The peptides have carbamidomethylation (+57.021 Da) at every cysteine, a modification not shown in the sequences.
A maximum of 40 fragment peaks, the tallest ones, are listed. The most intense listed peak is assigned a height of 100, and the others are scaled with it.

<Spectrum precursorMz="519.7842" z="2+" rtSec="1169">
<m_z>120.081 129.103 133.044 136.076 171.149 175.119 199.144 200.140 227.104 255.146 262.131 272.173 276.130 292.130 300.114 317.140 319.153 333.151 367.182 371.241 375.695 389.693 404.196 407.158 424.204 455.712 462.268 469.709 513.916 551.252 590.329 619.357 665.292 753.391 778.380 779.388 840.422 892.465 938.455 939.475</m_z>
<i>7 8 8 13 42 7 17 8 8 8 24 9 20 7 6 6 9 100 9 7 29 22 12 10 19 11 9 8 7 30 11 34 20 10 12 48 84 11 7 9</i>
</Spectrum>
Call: VVSYQLSSR
Confidence in the match: firm, 99%
Modified residues: none
Elemental formula: C45H75N13O15
Precursor error: +3.2 ppm
Bonds covered: 5 of 8
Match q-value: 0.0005
From protein: C-C motif chemokine 24 (CCL24, O00175)
Species: Homo sapiens
Order not fixed by the main ion series: L6-S8
Explained peaks: 136.076: imm. Y, 171.149: a2, 175.119: y1, 199.144: b2, 462.268: y4, 590.329: y5, 753.391: y6, 840.422: y7

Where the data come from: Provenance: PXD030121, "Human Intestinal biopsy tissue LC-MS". In terms of species, the sample is from Homo sapiens. Sample conditions: material: colon biopsy tissue; clinical group: severe ulcerative colitis; treatment: none (no infliximab history). The digestion used trypsin. The instrument in this experiment was Orbitrap Exploris 480; ions were fragmented by HCD.